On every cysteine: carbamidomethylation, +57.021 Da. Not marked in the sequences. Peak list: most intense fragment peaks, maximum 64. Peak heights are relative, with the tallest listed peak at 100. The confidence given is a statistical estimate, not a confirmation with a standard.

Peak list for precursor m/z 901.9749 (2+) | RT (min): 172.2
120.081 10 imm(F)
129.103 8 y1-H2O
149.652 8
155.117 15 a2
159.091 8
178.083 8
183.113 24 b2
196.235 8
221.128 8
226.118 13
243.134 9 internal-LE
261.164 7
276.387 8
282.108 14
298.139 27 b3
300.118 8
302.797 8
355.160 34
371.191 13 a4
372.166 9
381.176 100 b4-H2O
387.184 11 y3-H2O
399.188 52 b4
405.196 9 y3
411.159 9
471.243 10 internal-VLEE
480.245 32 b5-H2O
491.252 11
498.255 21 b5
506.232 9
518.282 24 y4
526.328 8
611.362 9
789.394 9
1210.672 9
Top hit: [Delta:H(2)C(2)]-VGDTVLEFDLAVLEEK, probability 0.40
Precursor neutral mass: 1801.935 Da

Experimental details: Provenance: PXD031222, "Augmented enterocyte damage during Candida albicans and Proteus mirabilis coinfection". Species in the dataset: Candida albicans and Proteus mirabilis HI4320. Digestion of the proteins employed trypsin. Acquired on Q Exactive HF.